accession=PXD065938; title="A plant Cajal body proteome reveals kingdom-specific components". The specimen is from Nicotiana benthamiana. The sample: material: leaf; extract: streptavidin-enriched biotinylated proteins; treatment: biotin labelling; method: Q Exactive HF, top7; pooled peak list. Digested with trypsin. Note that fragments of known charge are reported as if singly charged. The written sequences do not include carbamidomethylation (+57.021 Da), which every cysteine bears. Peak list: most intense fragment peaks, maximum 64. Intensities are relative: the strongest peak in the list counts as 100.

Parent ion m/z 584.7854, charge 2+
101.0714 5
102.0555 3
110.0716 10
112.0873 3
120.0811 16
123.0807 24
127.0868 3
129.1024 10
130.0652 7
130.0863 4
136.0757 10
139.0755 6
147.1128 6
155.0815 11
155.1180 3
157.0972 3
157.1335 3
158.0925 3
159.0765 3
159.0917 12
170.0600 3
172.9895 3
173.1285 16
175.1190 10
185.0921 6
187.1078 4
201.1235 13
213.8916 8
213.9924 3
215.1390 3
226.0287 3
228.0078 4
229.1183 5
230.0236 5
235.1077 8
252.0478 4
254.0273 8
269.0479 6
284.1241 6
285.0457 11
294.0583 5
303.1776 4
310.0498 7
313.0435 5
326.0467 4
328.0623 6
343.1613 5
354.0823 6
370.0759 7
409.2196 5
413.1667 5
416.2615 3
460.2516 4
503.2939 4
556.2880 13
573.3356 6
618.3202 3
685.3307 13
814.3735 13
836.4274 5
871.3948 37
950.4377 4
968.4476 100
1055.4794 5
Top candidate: LSPGEEFSFR
How sure: 0.99
Formula: C53H77N13O17
Monoisotopic mass: 1167.5560 Da
Precursor mass error: +0.2 ppm
Share of listed intensity explained: 55%
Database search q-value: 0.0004
Observed mass: 1167.556 Da
Residues whose order the peaks leave open: S8-F9
What each peak is: {"y1": 175.1190, "y3": 409.2196, "y4": 556.2880, "y5": 685.3307, "y6": 814.3735, "y7": 871.3948, "y8": 968.4476, "y9": 1055.4794, "b2": 201.1235, "y1-NH3": 158.0925, "y8-H2O": 950.4377, "a2": 173.1285, "internal PG-CO": 127.0868, "internal PG": 155.0815, "internal SP-CO": 157.0972, "internal SP": 185.0921, "internal FS": 235.1077, "internal PGE": 284.1241, "internal PGEE": 413.1667, "imm. E": 102.0555, "imm. R-NH3": 112.0873, "imm. F": 120.0811}